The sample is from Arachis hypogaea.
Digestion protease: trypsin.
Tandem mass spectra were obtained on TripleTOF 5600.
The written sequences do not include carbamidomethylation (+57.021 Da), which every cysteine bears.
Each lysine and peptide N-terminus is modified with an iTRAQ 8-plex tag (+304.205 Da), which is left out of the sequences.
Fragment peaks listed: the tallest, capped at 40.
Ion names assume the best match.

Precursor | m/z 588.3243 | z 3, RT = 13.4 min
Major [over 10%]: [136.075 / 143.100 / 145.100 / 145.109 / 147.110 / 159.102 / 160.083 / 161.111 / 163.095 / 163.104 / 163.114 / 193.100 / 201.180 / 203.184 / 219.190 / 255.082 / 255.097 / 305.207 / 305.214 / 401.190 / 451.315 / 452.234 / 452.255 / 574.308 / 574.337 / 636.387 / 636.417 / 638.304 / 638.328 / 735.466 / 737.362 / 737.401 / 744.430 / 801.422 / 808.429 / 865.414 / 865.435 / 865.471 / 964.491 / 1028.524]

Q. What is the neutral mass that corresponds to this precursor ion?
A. 1761.951 Da, calculated as (m/z − 1.00728) × 3.

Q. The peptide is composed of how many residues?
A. 11 amino acid residues.

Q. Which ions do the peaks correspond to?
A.
136.075 → Y immonium
305.214 → intact tag
451.315 → y1
452.255 → b1
574.308 → b3-CH4SO
636.387 → y3
638.304 → b3
735.466 → y4
808.429 → b5
865.435 → b6

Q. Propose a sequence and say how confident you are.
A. M[+15.9949]ADVAGYVGQK [99%]

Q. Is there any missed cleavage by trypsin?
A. No.

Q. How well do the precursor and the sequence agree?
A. Theoretical m/z = 588.3254, thus error = -1.9 ppm.